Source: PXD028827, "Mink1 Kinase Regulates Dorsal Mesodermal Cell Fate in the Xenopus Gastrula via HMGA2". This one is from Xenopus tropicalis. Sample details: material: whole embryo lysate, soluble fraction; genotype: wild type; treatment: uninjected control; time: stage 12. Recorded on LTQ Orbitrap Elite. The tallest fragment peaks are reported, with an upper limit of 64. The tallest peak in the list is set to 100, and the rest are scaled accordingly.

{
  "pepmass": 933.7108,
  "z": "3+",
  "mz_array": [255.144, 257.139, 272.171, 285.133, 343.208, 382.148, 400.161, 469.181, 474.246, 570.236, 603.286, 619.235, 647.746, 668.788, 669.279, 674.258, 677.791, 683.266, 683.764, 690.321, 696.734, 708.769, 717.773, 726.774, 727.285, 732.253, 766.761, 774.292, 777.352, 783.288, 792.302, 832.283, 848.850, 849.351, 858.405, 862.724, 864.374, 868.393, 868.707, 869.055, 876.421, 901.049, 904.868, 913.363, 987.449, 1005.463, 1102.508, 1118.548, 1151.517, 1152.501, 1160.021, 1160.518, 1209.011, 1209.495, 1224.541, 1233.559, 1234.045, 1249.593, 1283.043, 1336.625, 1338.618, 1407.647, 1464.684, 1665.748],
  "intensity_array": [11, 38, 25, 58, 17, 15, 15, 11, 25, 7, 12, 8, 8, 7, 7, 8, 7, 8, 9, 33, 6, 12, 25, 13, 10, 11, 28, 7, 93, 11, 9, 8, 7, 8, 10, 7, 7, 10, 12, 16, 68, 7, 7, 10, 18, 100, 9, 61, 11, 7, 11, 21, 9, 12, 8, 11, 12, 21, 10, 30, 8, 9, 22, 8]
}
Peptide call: HFDSTGRS(+79.97)S(+79.97)AEGASMIEVSSEMAPR
Assignment confidence: speculative, 30%
Other contenders: HFDS(+79.97)TGRSS(+79.97)AEGASMIEVSSEMAPR - speculative, 25%; HFDS(+79.97)TGRS(+79.97)SAEGASMIEVSSEMAPR - speculative, 20%; HFDST(+79.97)GRSS(+79.97)AEGASMIEVSSEMAPR - speculative, 10%
Labelled peaks for the leading candidate: y2-17 (255.144), a2 (257.139), y2 (272.171), b2 (285.133), y3 (343.208), b3-18 (382.148), b3 (400.161), b4-18 (469.181), y4 (474.246), b5-18 (570.236), y5 (603.286), b11-98^2+ (619.235), b12-98^2+ (647.746), b13-98^2+ (683.266), b13-98^2+ iso1 (683.764), y6 (690.321), b12^2+ (696.734), b14-98^2+ (726.774), b14-98^2+ iso1 (727.285), b13^2+ (732.253), b14-18^2+ (766.761), y7 (777.352), b15-98^2+ (792.302), b15-18^2+ (832.283), b16-98^2+ (848.850), b16-98^2+ iso1 (849.351), y8-18 (858.405), y8 (876.421), prec-98^3+ (901.049), b17-98^2+ (913.363), y9-18 (987.449), y9 (1005.463), y10 (1118.548), y23-98^2+ (1209.011), y23-98^2+ iso1 (1209.495), y11 (1249.593), y12 (1336.625), y13 (1407.647), y14 (1464.684)